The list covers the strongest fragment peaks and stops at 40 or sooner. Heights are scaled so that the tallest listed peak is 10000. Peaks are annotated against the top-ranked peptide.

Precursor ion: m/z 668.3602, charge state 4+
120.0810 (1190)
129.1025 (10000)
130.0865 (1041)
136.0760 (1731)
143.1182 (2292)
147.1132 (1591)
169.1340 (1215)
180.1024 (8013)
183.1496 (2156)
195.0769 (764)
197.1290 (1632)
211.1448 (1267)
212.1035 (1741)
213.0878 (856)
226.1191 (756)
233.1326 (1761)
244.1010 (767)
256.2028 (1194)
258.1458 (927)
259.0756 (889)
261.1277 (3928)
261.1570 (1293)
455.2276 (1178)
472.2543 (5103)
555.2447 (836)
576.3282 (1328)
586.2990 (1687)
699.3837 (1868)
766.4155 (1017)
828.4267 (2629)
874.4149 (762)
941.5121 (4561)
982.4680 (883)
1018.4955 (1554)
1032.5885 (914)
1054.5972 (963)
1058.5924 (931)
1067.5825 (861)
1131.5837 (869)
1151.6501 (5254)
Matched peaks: y1 = 147.11; y2 = 261.16; y4 = 472.25; y5 = 586.30; y6 = 699.38; y7 = 828.43; y8 = 941.51; y9 = 1054.60; y10 = 1151.65; y10++ = 576.33; y20+++ = 766.42; b2 = 261.13; y1-H2O = 129.10; y1-NH3 = 130.09; y4-NH3 = 455.23; b2-CH4SO = 197.13; a2 = 233.13; int. PI-CO = 183.15; int. PI = 211.14; int. NP = 212.10; int. KE = 258.15
Candidate: IM[Oxidation]LSM[Oxidation]GQEVKEIKPILELNPNNK
Confidence: very high, 99%
Molecular formula: C116H200N30O37S2; Calculated mass: 2669.4132 Da; Backbone bonds with an ion: 11 of 22; Precursor neutral mass: 2669.412 Da; Residues whose order the peaks leave open: I1-M2, S4-K13, P20-N21

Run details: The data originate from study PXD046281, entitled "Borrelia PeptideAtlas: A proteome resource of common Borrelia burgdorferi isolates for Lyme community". Sample source (organism): Borreliella burgdorferi. The sample: run type: fraction series; strain: B31-5A4; extract: total proteome, high pH reversed-phase fractionation; fraction: fraction 11.